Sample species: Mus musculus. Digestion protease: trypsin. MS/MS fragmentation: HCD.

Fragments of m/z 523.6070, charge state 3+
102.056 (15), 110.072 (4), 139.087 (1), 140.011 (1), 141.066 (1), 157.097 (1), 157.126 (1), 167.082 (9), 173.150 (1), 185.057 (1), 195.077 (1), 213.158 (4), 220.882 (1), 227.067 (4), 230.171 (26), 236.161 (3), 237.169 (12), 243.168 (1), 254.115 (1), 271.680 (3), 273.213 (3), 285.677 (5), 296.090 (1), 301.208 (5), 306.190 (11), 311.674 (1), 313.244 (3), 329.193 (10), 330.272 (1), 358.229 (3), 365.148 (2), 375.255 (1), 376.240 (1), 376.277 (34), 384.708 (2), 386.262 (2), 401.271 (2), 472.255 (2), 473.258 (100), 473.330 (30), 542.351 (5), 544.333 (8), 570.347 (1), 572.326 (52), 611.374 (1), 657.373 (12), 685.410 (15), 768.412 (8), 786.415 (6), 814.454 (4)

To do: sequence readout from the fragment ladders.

Since the precursor at m/z 523.6070 has charge 3+, its neutral mass is 1567.799 Da.

b ions read from the N-terminal end; the starting point is a proton (1.007):
b1 301.208: +300.201 = A with the terminal +229.16
b2 358.229: +57.021 = G
b3 473.258: +115.029 = D
b4 572.326: +99.068 = V
b5 685.410: +113.084 = L/I
b6 814.454: +129.044 = E
Remainder from the last b ion to MH+ minus water: 736.34 = residues left unassigned

That gives (tmt)-AGDVLE(736.34 Da); these steps do not settle the rest. Read L as L or I.

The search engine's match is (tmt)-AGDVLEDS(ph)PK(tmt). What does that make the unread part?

- DS(ph)PK(tmt): calculated 736.336, observed 736.34
Calculated mass 1567.790 Da; observed 1567.799 Da.

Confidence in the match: confident
Fragment assignments: [(102.056, "imm E"), (230.171, "whole tag"), (237.169, "y2(2+)"), (271.680, "y3-H3PO4(2+)"), (273.213, "a1"), (301.208, "b1"), (329.193, "y4-H3PO4(2+)"), (358.229, "b2"), (376.277, "y1"), (473.258, "b3"), (473.330, "y2"), (542.351, "y3-H3PO4"), (544.333, "a4"), (572.326, "b4"), (657.373, "y4-H3PO4"), (685.410, "b5"), (786.415, "y5-H3PO4"), (814.454, "b6")]